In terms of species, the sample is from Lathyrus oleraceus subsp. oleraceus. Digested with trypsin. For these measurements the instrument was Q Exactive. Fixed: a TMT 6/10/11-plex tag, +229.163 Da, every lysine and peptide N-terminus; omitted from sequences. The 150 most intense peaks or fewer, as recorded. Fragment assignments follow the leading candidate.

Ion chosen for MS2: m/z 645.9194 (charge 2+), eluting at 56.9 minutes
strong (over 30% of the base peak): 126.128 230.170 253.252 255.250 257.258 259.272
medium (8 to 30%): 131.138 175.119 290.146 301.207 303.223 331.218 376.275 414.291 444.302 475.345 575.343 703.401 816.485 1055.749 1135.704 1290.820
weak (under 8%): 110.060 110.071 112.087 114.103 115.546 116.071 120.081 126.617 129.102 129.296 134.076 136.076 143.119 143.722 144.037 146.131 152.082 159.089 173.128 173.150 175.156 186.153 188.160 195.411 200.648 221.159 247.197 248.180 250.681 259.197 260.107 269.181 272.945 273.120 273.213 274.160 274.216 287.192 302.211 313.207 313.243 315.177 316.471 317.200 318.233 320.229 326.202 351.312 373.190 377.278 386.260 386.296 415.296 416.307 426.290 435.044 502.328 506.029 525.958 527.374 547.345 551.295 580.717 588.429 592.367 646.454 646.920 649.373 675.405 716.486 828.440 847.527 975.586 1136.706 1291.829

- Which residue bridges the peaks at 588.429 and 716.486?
  The residue mass of glutamine (Q) is 128.059, which matches the gap of 128.057.

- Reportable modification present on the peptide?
  None.

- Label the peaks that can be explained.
  376.275 y1 +K, 475.345 y2 +V, 588.429 y3 +I, 716.486 y4 +Q, 847.527 y5 +M, 331.218 b1 +T, 444.302 b2 +L, 575.343 b3 +M, 703.401 b4 +Q, 816.485 b5 +I, 426.290 b2-H2O, 303.223 a1, 416.307 a2, 547.345 a3, 675.405 a4, 1290.820 precursor, 373.190 int. LMQ, 230.170 tag ion, 126.128 reporter ion, 131.138 reporter ion, 377.278 y1 iso1, 1291.829 precursor iso1

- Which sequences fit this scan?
  TLMQIVK (prob. 90%)

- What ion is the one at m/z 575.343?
  The ion observed at m/z 575.343 is b3. It represents the first 3 residues (TLM), charge 1+.

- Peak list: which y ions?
  y1, y2, y3, y4 and y5.

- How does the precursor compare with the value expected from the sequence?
  Compared with the calculated m/z (645.9146), the error amounts to +7.4 ppm.